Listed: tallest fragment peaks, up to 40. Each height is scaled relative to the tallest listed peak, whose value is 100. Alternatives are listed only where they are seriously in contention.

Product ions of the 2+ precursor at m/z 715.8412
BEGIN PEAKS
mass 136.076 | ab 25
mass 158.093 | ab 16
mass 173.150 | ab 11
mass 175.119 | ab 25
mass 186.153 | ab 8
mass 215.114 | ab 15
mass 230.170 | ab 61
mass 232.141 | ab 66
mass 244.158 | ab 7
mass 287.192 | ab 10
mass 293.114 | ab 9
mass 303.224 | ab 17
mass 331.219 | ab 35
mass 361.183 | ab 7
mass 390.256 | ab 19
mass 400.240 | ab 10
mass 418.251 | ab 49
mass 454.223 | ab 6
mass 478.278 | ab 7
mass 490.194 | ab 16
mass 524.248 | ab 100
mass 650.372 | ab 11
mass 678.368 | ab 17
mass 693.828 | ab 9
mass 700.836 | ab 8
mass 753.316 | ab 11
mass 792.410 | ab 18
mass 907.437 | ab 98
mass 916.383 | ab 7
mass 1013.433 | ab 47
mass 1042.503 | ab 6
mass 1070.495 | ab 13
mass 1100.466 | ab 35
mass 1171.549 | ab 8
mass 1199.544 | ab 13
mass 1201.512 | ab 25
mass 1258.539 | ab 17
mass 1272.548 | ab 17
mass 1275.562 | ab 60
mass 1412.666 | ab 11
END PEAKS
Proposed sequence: [+229.1629]-TSPYNDYEGR 99%
Mods: a TMT 6/10/11-plex tag on the N-terminus | Error: +0.1 ppm | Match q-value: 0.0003 | Source protein: G protein-coupled receptor class C group 5 member A (GPRC5A, A0A8C0RLU4) | Taxon: Canis lupus
Annotated peaks: imm. Y (136.076), y1-NH3 (158.093), y1 (175.119), y2-NH3 (215.114), cleaved tag (230.170), y2 (232.141), internal YE (293.114), a1 (303.224), b1 (331.219), y3 (361.183), a2 (390.256), b2-H2O (400.240), b2 (418.251), internal PYND (490.194), y4 (524.248), a4 (650.372), b4 (678.368), y6 (753.316), b5 (792.410), b6 (907.437), y7 (916.383), y8 (1013.433), a7 (1042.503), b7 (1070.495), y9 (1100.466), a8 (1171.549), b8 (1199.544)

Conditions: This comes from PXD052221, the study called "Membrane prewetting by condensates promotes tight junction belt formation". The sample was sourced from Canis lupus familiaris. Sample details: strain: MDCK-II. Protein digestion was performed with trypsin. These spectra were measured on Orbitrap Fusion Lumos.